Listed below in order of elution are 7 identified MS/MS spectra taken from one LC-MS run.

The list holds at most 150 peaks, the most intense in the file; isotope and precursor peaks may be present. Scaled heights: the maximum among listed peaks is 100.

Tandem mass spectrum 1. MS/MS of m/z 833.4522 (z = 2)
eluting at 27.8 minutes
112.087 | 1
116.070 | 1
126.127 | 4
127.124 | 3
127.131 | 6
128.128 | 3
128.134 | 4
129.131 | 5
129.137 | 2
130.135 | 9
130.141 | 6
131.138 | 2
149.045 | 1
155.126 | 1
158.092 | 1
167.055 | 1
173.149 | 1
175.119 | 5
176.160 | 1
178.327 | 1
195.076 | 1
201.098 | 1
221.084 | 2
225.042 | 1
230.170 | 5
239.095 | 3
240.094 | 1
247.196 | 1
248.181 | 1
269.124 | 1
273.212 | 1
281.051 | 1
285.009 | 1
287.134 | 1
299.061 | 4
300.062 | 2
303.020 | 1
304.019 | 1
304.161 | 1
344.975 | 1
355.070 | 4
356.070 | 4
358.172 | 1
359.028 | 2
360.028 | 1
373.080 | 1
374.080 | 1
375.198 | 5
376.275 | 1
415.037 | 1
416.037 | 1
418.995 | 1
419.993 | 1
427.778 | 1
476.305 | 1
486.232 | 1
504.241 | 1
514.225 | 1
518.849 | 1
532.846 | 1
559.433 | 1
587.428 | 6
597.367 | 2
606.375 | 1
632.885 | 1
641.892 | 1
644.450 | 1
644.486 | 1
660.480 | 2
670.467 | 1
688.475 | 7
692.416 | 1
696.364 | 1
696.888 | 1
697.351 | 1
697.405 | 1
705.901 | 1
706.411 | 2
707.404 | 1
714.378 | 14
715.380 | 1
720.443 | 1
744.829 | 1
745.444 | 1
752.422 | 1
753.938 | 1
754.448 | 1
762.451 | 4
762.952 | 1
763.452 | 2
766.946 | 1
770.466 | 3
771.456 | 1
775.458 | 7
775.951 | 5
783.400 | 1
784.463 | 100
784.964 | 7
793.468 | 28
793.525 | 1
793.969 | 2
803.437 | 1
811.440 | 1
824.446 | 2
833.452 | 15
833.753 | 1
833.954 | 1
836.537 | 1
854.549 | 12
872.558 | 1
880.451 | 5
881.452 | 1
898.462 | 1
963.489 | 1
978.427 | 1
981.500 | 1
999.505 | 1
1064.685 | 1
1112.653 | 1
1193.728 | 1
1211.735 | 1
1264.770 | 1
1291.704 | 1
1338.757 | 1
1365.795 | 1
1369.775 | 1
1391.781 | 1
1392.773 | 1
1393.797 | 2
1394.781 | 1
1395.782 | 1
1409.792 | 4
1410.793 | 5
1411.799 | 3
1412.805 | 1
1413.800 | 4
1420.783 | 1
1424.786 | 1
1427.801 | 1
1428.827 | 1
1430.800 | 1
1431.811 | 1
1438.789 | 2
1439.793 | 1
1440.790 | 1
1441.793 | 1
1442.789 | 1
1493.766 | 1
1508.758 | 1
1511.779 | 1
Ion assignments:
175.119  y1
304.161  y2
375.198  y3
504.241  y4
714.378  y6
978.427  y8
587.428  b1
688.475  b2
1291.704  b7
158.092  y1-17
287.134  y2-17
358.172  y3-17
486.232  y4-18
696.364  y6-18
697.351  y6-17
783.400  y7-98
880.451  y8-98
981.500  y9-98
670.467  b2-18
854.549  b4-98
476.305  b5-98^2+
1064.685  b6-98
532.846  b6-98^2+
1193.728  b7-98
597.367  b7-98^2+
1264.770  b8-98
632.885  b8-98^2+
1393.797  b9-98
697.405  b9-98^2+
559.433  a1
660.480  a2
784.463  prec-98^2+
824.446  prec-18^2+
833.452  prec^2+
112.087  immonium R-17
230.170  intact tag
126.127  tag reporter
127.124  tag reporter
127.131  tag reporter
128.128  tag reporter
128.134  tag reporter
129.131  tag reporter
129.137  tag reporter
130.135  tag reporter
130.141  tag reporter
131.138  tag reporter
715.380  y6 13C
784.964  prec-98^2+ 13C
833.954  prec^2+ 13C
881.452  y8-98 13C
Sequence: (+229.16)-K(+229.16)TPS(+79.97)PIEAER
Assignment confidence: secure
Monoisotopic mass: 1664.8904 Da | Precursor error: -0.4 ppm | Explained intensity: 63% | Bond coverage: 7 of 9

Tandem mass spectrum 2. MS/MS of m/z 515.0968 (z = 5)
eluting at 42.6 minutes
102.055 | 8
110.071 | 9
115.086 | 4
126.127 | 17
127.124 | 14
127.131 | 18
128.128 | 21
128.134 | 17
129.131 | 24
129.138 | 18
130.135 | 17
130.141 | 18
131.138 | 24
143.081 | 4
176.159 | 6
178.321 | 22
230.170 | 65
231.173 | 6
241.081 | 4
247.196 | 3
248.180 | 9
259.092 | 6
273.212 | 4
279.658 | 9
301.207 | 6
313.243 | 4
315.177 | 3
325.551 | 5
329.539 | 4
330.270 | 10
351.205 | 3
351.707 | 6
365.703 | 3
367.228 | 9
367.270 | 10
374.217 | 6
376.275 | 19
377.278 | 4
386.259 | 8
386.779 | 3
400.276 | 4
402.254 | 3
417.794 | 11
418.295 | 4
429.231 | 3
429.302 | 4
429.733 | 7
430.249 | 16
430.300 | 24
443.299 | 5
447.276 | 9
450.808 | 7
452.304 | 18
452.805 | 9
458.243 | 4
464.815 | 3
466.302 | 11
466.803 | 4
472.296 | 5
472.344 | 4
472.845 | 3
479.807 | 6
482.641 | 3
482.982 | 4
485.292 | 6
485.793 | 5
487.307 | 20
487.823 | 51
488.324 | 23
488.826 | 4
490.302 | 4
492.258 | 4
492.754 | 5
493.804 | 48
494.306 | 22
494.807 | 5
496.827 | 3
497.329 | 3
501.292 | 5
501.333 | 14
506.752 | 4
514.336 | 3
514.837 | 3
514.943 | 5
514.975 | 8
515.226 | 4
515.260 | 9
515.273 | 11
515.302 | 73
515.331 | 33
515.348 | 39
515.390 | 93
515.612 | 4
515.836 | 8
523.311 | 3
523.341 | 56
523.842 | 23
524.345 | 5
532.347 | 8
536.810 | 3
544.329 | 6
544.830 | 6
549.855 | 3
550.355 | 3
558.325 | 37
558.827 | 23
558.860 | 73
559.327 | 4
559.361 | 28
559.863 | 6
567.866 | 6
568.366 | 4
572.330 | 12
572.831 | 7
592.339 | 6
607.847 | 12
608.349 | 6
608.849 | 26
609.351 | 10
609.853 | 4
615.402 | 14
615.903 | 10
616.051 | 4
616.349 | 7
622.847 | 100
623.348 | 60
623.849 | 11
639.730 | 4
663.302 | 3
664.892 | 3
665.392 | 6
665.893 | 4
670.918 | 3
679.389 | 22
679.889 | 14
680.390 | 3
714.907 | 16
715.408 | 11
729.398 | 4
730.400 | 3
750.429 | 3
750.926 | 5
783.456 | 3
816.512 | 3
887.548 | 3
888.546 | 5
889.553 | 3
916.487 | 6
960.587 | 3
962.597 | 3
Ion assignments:
376.275  y1
367.270  y2^2+
417.794  y3^2+
501.292  y4^2+
536.810  y5^2+
572.330  y6^2+
607.847  y7^2+
301.207  b1
430.249  b2
493.804  b5^2+
558.325  b6^2+
622.847  b7^2+
679.389  b8^2+
714.907  b9^2+
750.429  b10^2+
452.304  y4-98^2+
487.823  y5-98^2+
523.341  y6-98^2+
558.860  y7-98^2+
615.402  y8-98^2+
485.292  b5-17^2+
273.212  a1
402.254  a2
115.086  AA-28 internal
143.081  AA internal
241.081  EE-18 internal
259.092  EE internal
429.302  AK(+229.16) internal
487.307  K(+229.16)E internal
616.349  K(+229.16)EE internal
102.055  immonium E
230.170  intact tag
126.127  tag reporter
127.124  tag reporter
127.131  tag reporter
128.128  tag reporter
128.134  tag reporter
129.131  tag reporter
129.138  tag reporter
130.135  tag reporter
130.141  tag reporter
131.138  tag reporter
231.173  intact tag 13C
377.278  y1 13C
418.295  y3^2+ 13C
452.805  y4-98^2+ 13C
485.793  b5-17^2+ 13C
488.324  y5-98^2+ 13C
488.826  y5-98^2+ 13C2
494.306  b5^2+ 13C
494.807  b5^2+ 13C2
523.842  y6-98^2+ 13C
524.345  y6-98^2+ 13C2
558.827  b6^2+ 13C
559.327  b6^2+ 13C2
559.361  y7-98^2+ 13C
559.863  y7-98^2+ 13C2
572.831  y6^2+ 13C
608.349  y7^2+ 13C
615.903  y8-98^2+ 13C
623.348  b7^2+ 13C
623.849  b7^2+ 13C2
679.889  b8^2+ 13C
680.390  b8^2+ 13C2
715.408  b9^2+ 13C
750.926  b10^2+ 13C
Sequence: (+229.16)-AEQAK(+229.16)EEIAAAS(+79.97)TK(+229.16)K(+229.16)
Assignment confidence: probable
Monoisotopic mass: 2570.4492 Da | Precursor error: -0.6 ppm | Explained intensity: 62% | Bond coverage: 12 of 14

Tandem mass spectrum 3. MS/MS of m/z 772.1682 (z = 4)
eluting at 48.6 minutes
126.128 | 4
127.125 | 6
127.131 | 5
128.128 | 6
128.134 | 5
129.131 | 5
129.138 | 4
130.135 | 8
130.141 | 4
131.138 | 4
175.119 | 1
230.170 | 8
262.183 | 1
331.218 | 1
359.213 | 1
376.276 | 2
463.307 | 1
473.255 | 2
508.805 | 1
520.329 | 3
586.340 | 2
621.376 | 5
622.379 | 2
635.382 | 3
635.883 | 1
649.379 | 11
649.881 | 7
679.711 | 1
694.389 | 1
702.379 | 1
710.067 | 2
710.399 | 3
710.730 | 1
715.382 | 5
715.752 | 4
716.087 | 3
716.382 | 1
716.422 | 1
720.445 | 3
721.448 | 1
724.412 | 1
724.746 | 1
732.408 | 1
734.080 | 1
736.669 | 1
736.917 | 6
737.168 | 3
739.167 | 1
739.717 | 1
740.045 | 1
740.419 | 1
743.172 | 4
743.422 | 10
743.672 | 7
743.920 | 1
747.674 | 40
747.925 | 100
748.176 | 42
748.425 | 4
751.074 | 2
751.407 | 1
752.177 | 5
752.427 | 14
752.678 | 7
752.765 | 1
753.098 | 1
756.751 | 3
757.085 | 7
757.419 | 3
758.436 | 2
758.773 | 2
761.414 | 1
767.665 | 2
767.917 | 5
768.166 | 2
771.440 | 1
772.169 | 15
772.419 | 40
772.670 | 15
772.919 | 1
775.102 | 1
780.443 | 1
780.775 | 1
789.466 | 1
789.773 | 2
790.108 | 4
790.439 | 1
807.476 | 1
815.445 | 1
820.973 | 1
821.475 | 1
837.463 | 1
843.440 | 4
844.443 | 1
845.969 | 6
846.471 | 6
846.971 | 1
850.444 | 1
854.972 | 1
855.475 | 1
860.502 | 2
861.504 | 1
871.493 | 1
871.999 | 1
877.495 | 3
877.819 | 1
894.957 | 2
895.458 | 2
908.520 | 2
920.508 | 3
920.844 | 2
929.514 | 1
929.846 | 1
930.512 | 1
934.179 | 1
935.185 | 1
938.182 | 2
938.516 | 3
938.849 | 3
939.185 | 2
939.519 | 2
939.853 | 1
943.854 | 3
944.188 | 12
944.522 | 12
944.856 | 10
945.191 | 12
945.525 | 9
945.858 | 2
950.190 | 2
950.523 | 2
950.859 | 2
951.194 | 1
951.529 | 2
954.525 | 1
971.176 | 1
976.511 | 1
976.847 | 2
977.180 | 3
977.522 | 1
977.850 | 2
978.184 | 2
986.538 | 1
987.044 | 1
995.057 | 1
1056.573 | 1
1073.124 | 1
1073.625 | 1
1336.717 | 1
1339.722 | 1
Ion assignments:
376.276  y1
463.307  y2
520.329  y3
621.376  y4
720.445  y5
894.957  y14^2+
359.213  b1
473.255  b2
586.340  b3
715.382  b4
843.440  b5
649.379  b7^2+
820.973  b10^2+
871.493  b11^2+
986.538  b13^2+
710.067  b14^3+
789.466  y6-98
860.502  y7-98
508.805  y8-98^2+
845.969  y14-98^2+
1073.124  y16-98^2+
331.218  a1
815.445  a5
747.674  prec-98^4+
767.665  prec-18^4+
767.917  prec-17^4+
772.169  prec^4+
230.170  intact tag
126.128  tag reporter
127.125  tag reporter
127.131  tag reporter
128.128  tag reporter
128.134  tag reporter
129.131  tag reporter
129.138  tag reporter
130.135  tag reporter
130.141  tag reporter
131.138  tag reporter
622.379  y4 13C
649.881  b7^2+ 13C
710.399  b14^3+ 13C
710.730  b14^3+ 13C2
716.382  b4 13C
721.448  y5 13C
747.925  prec-98^4+ 13C
748.176  prec-98^4+ 13C2
748.425  prec-98^4+ 13C3
768.166  prec-17^4+ 13C
772.419  prec^4+ 13C
772.670  prec^4+ 13C2
772.919  prec^4+ 13C3
821.475  b10^2+ 13C
844.443  b5 13C
846.471  y14-98^2+ 13C
846.971  y14-98^2+ 13C2
861.504  y7-98 13C
871.999  b11^2+ 13C
895.458  y14^2+ 13C
987.044  b13^2+ 13C
1073.625  y16-98^2+ 13C
Sequence: (+229.16)-ENLEQPK(+229.16)PFVTTERAS(+79.97)VTGSK(+229.16)
Assignment confidence: probable
Other possibilities: (+229.16)-ENLEQPK(+229.16)PFVTT(+79.97)ERASVTGSK(+229.16) (outside chance)
Monoisotopic mass: 3084.6465 Da | Precursor error: -0.9 ppm | Explained intensity: 64% | Bond coverage: 15 of 20

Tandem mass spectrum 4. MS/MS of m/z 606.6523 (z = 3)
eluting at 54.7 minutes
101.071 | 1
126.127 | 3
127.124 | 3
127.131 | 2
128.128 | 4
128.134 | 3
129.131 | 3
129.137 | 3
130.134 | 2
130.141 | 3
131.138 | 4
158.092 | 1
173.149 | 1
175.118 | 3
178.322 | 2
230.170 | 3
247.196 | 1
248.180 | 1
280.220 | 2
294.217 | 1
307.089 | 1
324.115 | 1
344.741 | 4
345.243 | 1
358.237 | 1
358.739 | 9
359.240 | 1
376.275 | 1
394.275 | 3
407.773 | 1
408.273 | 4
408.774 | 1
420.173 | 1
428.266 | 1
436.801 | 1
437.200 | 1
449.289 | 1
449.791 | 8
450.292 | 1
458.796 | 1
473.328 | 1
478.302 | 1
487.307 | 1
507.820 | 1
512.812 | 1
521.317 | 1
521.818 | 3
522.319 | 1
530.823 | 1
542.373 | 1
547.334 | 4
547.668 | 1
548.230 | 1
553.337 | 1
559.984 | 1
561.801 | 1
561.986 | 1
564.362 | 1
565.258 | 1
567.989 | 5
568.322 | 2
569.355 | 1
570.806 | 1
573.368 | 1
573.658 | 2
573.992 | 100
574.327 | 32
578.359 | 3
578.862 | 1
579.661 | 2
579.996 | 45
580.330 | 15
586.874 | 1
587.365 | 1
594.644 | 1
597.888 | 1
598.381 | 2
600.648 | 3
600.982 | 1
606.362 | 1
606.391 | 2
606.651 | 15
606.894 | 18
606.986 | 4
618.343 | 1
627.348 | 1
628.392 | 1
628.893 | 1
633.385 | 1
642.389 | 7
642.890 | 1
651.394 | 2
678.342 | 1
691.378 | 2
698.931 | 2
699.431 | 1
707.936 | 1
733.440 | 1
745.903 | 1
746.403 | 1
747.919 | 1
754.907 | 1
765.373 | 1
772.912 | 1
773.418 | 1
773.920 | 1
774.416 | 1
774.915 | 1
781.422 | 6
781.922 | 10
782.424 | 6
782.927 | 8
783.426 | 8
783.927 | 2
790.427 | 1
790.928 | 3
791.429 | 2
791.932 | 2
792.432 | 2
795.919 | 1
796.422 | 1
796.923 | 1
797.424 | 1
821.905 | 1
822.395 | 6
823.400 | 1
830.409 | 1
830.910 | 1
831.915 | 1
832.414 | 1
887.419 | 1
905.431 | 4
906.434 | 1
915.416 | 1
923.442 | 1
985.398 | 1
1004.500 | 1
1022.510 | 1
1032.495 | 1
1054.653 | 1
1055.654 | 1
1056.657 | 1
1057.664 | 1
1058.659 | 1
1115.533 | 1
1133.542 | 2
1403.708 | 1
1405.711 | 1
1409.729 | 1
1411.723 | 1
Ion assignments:
175.118  y1
324.115  y2
437.200  y3
565.258  y4
678.342  y5
765.373  y6
822.395  y7
294.217  b1^2+
358.739  b2^2+
408.273  b3^2+
570.806  b6^2+
627.348  b7^2+
691.378  b8^2+
747.919  b9^2+
158.092  y1-17
307.089  y2-17
420.173  y3-17
548.230  y4-17
905.431  y8-98
985.398  y8-18
1004.500  y9-98
1133.542  y10-98
449.791  b4-98^2+
478.302  b5-98^2+
521.818  b6-98^2+
561.801  b6-18^2+
578.359  b7-98^2+
618.343  b7-18^2+
642.389  b8-98^2+
698.931  b9-98^2+
573.992  prec-98^3+
600.648  prec-18^3+
606.651  prec^3+
101.071  immonium Q
230.170  intact tag
126.127  tag reporter
127.124  tag reporter
127.131  tag reporter
128.128  tag reporter
128.134  tag reporter
129.131  tag reporter
129.137  tag reporter
130.134  tag reporter
130.141  tag reporter
131.138  tag reporter
359.240  b2^2+ 13C
408.774  b3^2+ 13C
450.292  b4-98^2+ 13C
522.319  b6-98^2+ 13C
574.327  prec-98^3+ 13C
578.862  b7-98^2+ 13C
600.982  prec-18^3+ 13C
606.986  prec^3+ 13C
642.890  b8-98^2+ 13C
699.431  b9-98^2+ 13C
823.400  y7 13C
906.434  y8-98 13C
Sequence: (+229.16)-K(+229.16)EVT(+79.97)GSIQLC(+45.99)R
Assignment confidence: secure
Monoisotopic mass: 1816.9346 Da | Precursor error: +0.2 ppm | Explained intensity: 57% | Bond coverage: 10 of 10

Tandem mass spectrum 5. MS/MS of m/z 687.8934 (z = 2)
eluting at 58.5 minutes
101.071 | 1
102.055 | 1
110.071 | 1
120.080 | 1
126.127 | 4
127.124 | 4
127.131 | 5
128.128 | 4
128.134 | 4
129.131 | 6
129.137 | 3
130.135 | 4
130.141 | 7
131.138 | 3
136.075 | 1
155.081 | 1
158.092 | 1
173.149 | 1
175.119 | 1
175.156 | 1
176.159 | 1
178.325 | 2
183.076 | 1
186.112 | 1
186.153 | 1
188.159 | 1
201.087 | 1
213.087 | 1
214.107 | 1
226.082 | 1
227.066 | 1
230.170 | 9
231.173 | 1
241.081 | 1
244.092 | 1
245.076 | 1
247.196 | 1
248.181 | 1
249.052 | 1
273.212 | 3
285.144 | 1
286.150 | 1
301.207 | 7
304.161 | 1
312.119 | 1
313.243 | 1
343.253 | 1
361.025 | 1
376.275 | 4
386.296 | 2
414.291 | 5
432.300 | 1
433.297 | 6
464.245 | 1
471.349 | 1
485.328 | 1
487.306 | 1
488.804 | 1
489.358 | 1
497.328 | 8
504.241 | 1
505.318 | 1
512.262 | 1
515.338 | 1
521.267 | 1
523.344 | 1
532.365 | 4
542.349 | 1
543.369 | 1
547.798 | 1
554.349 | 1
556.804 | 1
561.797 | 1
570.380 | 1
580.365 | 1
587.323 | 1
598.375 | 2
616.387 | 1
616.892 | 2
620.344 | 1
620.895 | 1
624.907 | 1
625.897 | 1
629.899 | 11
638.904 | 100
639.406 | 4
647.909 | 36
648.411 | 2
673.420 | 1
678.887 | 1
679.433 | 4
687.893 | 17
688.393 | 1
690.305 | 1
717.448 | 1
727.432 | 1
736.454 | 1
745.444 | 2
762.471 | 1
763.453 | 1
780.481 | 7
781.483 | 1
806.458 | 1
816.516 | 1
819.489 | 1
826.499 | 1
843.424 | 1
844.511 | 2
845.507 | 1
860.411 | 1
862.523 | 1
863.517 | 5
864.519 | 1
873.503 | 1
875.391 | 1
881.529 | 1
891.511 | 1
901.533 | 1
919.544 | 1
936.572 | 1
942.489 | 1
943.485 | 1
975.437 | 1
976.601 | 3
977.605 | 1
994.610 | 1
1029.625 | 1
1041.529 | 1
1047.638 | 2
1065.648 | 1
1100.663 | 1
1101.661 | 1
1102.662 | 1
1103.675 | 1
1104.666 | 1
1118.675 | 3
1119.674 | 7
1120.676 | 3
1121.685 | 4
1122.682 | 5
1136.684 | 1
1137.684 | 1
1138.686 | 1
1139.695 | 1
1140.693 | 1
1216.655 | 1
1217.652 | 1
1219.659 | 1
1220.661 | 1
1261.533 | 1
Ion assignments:
376.275  y1
433.297  y2
532.365  y3
679.433  y4
780.481  y5
301.207  b1
414.291  b2
843.424  b5
942.489  b6
515.338  y3-17
762.471  y5-18
763.453  y5-17
863.517  y6-98
976.601  y7-98
488.804  y7-98^2+
497.328  b3-98
598.375  b4-98
745.444  b5-98
844.511  b6-98
901.533  b7-98
273.212  a1
386.296  a2
638.904  prec-98^2+
678.887  prec-18^2+
687.893  prec^2+
120.080  immonium F
230.170  intact tag
126.127  tag reporter
127.124  tag reporter
127.131  tag reporter
128.128  tag reporter
128.134  tag reporter
129.131  tag reporter
129.137  tag reporter
130.135  tag reporter
130.141  tag reporter
131.138  tag reporter
231.173  intact tag 13C
639.406  prec-98^2+ 13C
688.393  prec^2+ 13C
781.483  y5 13C
845.507  b6-98 13C
864.519  y6-98 13C
943.485  b6 13C
977.605  y7-98 13C
Sequence: (+229.16)-ALT(+79.97)TFVGK(+229.16)
Assignment confidence: secure
Monoisotopic mass: 1373.7725 Da | Precursor error: -0.2 ppm | Explained intensity: 67% | Bond coverage: 7 of 7

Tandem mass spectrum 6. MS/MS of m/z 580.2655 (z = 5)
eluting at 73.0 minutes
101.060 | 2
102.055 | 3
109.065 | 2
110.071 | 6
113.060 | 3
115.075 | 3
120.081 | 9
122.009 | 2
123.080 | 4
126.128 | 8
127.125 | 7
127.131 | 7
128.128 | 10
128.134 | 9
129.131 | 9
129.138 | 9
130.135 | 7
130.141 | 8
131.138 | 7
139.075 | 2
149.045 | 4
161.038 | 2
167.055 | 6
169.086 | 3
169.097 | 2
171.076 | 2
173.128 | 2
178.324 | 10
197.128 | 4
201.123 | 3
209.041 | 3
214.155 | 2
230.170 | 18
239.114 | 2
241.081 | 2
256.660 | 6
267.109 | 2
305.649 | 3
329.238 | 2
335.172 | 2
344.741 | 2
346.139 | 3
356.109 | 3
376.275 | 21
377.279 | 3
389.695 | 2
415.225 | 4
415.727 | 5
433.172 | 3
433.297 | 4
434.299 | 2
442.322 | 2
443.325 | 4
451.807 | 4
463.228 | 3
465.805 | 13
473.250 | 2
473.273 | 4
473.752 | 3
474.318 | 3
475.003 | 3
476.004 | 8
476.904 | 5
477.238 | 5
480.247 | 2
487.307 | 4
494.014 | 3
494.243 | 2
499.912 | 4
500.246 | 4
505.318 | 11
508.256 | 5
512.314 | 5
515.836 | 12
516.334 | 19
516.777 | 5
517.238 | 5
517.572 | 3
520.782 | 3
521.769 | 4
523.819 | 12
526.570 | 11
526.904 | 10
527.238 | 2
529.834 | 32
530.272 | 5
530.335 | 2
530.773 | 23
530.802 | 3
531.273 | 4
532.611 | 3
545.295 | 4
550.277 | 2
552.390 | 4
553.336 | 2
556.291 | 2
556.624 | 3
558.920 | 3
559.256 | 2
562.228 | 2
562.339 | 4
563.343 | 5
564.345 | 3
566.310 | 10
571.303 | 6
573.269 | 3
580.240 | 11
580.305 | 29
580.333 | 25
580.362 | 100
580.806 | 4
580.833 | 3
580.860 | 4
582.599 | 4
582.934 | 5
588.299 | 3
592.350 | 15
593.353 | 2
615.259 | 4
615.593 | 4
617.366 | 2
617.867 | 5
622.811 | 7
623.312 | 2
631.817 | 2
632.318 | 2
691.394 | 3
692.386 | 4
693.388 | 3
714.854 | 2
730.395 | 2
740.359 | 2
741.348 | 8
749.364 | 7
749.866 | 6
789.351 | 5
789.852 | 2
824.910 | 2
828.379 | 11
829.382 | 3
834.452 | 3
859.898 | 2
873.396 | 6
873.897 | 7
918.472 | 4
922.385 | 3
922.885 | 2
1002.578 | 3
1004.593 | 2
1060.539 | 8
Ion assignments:
376.275  y1
505.318  y2
592.350  y3
741.348  y4
828.379  y5
305.649  b3^2+
389.695  b5^2+
463.228  b6^2+
588.299  b8^2+
922.385  b14^2+
615.259  b14^3+
487.307  y2-18
512.314  b3-98
256.660  b3-98^2+
622.811  b9-98^2+
714.854  b11-98^2+
789.351  b12-98^2+
873.396  b14-98^2+
566.310  PAFLH internal
102.055  immonium E
110.071  immonium H
120.081  immonium F
230.170  intact tag
126.128  tag reporter
127.125  tag reporter
127.131  tag reporter
128.128  tag reporter
128.134  tag reporter
129.131  tag reporter
129.138  tag reporter
130.135  tag reporter
130.141  tag reporter
131.138  tag reporter
377.279  y1 13C
593.353  y3 13C
615.593  b14^3+ 13C
623.312  b9-98^2+ 13C
789.852  b12-98^2+ 13C
829.382  y5 13C
873.897  b14-98^2+ 13C
922.885  b14^2+ 13C
Sequence: (+229.16)-RGS(+79.97)PAFLHS(+79.97)PSC(+45.99)PAIISC(+45.99)SEK(+229.16)
Assignment confidence: probable
Monoisotopic mass: 2896.2952 Da | Precursor error: -1.4 ppm | Explained intensity: 30% | Bond coverage: 10 of 20

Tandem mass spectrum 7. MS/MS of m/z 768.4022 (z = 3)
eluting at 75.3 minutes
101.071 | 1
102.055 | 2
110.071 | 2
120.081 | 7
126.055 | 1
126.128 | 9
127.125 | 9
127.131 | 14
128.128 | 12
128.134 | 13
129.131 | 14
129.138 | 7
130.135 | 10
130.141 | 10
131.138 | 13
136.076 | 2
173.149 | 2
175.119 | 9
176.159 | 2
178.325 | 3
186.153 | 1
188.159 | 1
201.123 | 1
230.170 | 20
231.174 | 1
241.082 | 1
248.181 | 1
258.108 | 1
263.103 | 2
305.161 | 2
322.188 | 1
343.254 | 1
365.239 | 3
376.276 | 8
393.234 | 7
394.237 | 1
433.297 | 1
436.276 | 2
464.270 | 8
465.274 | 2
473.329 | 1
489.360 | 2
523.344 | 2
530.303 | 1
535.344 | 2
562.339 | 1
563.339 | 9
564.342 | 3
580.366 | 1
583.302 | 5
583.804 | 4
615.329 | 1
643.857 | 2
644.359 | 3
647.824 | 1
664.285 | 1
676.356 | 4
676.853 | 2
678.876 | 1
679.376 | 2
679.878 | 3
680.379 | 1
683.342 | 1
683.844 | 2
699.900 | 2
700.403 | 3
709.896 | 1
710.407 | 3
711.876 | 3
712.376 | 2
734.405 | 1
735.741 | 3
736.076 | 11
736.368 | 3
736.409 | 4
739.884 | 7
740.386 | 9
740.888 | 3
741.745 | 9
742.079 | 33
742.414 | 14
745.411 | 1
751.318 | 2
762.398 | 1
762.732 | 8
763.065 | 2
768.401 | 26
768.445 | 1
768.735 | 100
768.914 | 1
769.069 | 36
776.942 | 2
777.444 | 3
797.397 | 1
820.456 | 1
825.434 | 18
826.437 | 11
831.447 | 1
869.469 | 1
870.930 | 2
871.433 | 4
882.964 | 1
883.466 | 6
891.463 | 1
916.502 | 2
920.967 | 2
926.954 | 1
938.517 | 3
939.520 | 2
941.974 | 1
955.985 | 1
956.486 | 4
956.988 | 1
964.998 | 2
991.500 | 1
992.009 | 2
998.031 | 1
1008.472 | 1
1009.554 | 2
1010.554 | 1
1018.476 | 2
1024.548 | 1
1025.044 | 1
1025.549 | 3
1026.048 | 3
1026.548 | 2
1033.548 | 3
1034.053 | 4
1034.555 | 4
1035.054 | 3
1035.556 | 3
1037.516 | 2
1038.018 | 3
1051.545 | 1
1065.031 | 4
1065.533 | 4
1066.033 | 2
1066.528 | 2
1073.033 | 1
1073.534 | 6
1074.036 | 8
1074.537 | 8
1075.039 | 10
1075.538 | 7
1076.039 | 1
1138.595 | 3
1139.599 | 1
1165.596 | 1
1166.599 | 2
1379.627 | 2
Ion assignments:
175.119  y1
322.188  y2
664.285  y4
751.318  y5
1165.596  y7
583.302  y7^2+
647.824  y8^2+
683.342  y9^2+
739.884  y10^2+
797.397  y11^2+
870.930  y12^2+
955.985  y14^2+
393.234  b1
464.270  b2
563.339  b3
710.407  b4
825.434  b5
938.517  b6
1009.554  b7
1138.595  b8
776.942  b10^2+
820.456  b11^2+
941.974  b12^2+
991.500  b13^2+
305.161  y2-17
365.239  a1
436.276  a2
535.344  a3
735.741  prec-98^3+
762.398  prec-18^3+
762.732  prec-17^3+
768.401  prec^3+
258.108  AEG internal
102.055  immonium E
120.081  immonium F
136.076  immonium Y
230.170  intact tag
126.128  tag reporter
127.125  tag reporter
127.131  tag reporter
128.128  tag reporter
128.134  tag reporter
129.131  tag reporter
129.138  tag reporter
130.135  tag reporter
130.141  tag reporter
131.138  tag reporter
231.174  intact tag 13C
394.237  b1 13C
465.274  b2 13C
564.342  b3 13C
583.804  y7^2+ 13C
683.844  y9^2+ 13C
740.386  y10^2+ 13C
740.888  y10^2+ 13C2
763.065  prec-17^3+ 13C
777.444  b10^2+ 13C
826.437  b5 13C
871.433  y12^2+ 13C
939.520  b6 13C
992.009  b13^2+ 13C
1010.554  b7 13C
1139.599  b8 13C
1166.599  y7 13C
Sequence: (+229.16)-YAVFDLAEGK(+229.16)SY(+79.97)VFR
Assignment confidence: secure
Monoisotopic mass: 2302.1805 Da | Precursor error: +1.9 ppm | Explained intensity: 46% | Bond coverage: 13 of 14

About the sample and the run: Species: Mus musculus. Recorded for this sample: strain: C57BL/6J; material: quadriceps muscle; extract: TiO2 phosphopeptide enrichment (acetyl-lysine flow-through); sex: female; mixed groups: young, aged, aged + Corylin, pooled reference. Protease used: trypsin. Tandem mass spectra were obtained on Orbitrap Fusion Lumos.